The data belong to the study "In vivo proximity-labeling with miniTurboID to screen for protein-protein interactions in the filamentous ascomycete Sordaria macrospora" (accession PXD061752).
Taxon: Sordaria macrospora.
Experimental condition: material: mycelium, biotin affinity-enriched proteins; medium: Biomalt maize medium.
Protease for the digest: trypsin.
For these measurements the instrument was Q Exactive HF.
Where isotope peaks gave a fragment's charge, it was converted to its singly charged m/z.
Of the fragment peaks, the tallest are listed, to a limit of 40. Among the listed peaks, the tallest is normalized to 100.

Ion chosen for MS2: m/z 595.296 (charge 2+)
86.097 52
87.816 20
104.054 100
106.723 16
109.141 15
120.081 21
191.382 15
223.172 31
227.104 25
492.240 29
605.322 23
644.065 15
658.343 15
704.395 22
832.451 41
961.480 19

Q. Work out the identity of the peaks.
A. 492.24 -> y3 +WMR, 605.32 -> y4 +L, 704.40 -> y5 +V, 832.45 -> y6 +Q, 961.48 -> y7 +E, 227.10 -> int(PE), 86.10 -> Imm-L/I, 104.05 -> Imm-M

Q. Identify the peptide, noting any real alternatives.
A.
- MPEQVLWMR (prob. 0.99)